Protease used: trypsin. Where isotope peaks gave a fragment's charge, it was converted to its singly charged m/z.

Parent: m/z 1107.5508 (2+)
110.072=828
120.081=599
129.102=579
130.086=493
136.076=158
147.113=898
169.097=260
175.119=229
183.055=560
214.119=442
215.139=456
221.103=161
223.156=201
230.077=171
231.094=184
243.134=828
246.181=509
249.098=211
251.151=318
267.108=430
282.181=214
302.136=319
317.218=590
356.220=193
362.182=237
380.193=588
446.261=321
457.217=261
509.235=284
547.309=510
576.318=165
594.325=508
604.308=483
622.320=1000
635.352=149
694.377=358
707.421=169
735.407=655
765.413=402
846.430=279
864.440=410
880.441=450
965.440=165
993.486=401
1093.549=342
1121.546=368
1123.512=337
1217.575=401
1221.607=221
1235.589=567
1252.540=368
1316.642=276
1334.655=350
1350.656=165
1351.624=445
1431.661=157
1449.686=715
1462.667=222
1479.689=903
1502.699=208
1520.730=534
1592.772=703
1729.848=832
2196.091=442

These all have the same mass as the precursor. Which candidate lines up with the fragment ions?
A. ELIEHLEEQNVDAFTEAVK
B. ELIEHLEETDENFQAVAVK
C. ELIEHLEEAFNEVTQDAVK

Which one? A, ELIEHLEEQNVDAFTEAVK. b and y ions matched: 25 for A, 14 for B and 14 for C.

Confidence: almost certain, 99%
Peak identities: Imm-H 110.07; Imm-F 120.08; y1-H2O 129.10; y1-NH3 130.09; y1 147.11; internal-NV 214.12; a2 215.14; internal-HL-CO 223.16; b2 243.13; y2 246.18; internal-EH-H2O 249.10; internal-HL 251.15; internal-EH 267.11; internal-TEA 302.14; y3 317.22; b3 356.22; internal-IEH-H2O 362.18; internal-IEH 380.19; y4 446.26; internal-EHLE 509.24; y5 547.31; a5 594.33; b5-H2O 604.31; b5 622.32; y6 694.38; b6 735.41; y7 765.41; b7-H2O 846.43; b7 864.44; y8 880.44; b8 993.49; y10 1093.55; b9 1121.55; b10-H2O 1217.58; y11 1221.61; b10 1235.59; b11-H2O 1316.64; b11 1334.66; y12 1350.66; b12-H2O 1431.66; b12 1449.69; y13-NH3 1462.67; y13 1479.69; b13-H2O 1502.70; b13 1520.73; y14 1592.77; y15 1729.85